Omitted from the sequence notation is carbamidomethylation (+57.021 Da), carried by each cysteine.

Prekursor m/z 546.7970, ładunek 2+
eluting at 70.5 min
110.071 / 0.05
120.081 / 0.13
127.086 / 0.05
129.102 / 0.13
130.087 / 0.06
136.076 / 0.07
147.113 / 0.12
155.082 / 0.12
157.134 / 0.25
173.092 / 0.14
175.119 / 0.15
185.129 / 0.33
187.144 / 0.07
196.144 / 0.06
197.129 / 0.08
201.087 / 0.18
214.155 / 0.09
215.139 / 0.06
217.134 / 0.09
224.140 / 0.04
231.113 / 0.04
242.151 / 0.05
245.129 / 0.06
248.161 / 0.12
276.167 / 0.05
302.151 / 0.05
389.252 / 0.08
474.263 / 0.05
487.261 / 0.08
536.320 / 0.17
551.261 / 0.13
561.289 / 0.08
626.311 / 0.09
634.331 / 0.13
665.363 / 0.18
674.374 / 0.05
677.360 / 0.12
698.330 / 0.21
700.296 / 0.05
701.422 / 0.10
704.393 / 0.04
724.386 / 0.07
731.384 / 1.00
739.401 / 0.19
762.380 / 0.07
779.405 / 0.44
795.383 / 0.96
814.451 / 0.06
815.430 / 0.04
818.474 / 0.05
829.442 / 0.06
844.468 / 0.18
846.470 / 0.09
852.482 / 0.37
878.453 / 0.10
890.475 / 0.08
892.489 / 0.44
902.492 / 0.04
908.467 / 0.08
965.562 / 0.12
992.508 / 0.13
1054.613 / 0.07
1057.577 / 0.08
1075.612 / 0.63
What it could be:
1. AILPFQTM[+15.9949]R | 99%
Formula: C49H81N13O13S | Calculated mass: 1091.5798 Da | Precursor error: -0.3 ppm | Intensity explained: 38% | Cleavages seen: 5 of 8 | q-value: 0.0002 | Protein match: Uncharacterized protein (g.28463, A0A1B6EMM3) | Residues whose order the peaks leave open: A1-I2, Q6-M8
Explained peaks:
imm F 120.081
a2 157.134
y1 175.119
b2 185.129
y4-CH4SO 487.261
y4 551.261
y5-CH4SO 634.331
y5 698.330
y6-CH4SO 731.384
y6 795.383
y7-CH4SO 844.468
y7 908.467

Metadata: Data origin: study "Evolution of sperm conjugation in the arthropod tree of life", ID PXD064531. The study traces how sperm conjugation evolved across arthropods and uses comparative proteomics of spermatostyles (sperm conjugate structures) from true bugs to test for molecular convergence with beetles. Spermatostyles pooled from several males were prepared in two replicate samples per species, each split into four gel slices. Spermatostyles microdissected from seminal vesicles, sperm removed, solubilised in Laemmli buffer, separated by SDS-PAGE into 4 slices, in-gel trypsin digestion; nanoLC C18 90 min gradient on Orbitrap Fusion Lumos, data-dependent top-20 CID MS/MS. Experimental condition: organism: Cuerna striata; material: spermatostyles (pooled from several males); extract: SDS-PAGE gel slice, in-gel tryptic digest; fraction: gel slice 2. The peptides come from proteins digested with trypsin. Spectra from Orbitrap Fusion Lumos.